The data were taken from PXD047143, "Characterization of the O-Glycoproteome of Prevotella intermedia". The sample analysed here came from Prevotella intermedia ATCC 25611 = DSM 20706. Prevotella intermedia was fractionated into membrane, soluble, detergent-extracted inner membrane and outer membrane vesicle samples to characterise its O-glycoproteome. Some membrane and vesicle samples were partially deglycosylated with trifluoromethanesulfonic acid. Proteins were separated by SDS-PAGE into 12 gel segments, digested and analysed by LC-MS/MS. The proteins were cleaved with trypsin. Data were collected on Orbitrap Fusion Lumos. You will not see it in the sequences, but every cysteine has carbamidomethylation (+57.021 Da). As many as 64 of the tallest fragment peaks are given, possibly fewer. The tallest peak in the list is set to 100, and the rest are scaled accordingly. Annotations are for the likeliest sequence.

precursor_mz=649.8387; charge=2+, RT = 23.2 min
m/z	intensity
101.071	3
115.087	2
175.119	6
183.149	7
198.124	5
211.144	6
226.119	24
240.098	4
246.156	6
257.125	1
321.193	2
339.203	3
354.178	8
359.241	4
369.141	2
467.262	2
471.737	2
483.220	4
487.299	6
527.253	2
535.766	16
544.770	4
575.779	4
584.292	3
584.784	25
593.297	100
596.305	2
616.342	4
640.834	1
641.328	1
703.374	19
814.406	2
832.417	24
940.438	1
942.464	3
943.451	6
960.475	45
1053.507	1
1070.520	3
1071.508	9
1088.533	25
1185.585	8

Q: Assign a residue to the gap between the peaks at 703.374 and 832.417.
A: Measured gap 129.043 versus residue mass 129.043: a match to glutamate (E).

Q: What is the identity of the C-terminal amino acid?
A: Arginine [R].

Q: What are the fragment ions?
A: 175.119 y1+, 246.156 y2+, 359.241 y3+, 487.299 y4+, 616.342 y5+, 703.374 y6+, 832.417 y7+, 960.475 y8+, 1088.533 y9+, 544.770 y9++, 1185.585 y10+, 593.297 y10++, 211.144 b2+, 339.203 b3+, 467.262 b4+, 596.305 b5+, 940.438 b8+, 814.406 y7-H2O+, 942.464 y8-H2O+, 943.451 y8-NH3+, 471.737 y8-H2O++, 1070.520 y9-H2O+, 1071.508 y9-NH3+, 535.766 y9-H2O++, 584.292 y10-H2O++, 584.784 y10-NH3++, 321.193 b3-H2O+, 183.149 a2+, 640.834 precursor-H2O++, 641.328 precursor-NH3++, 198.124 internal PQ-CO, 226.119 internal PQ, 257.125 internal QQ, 354.178 internal PQQ, 483.220 internal PQQE, 101.071 imm. Q

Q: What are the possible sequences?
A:
1) IPQQESEQLAR (prob. 0.99)

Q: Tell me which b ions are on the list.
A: b2, b3, b4, b5 and b8.

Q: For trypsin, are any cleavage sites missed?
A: The peptide contains none.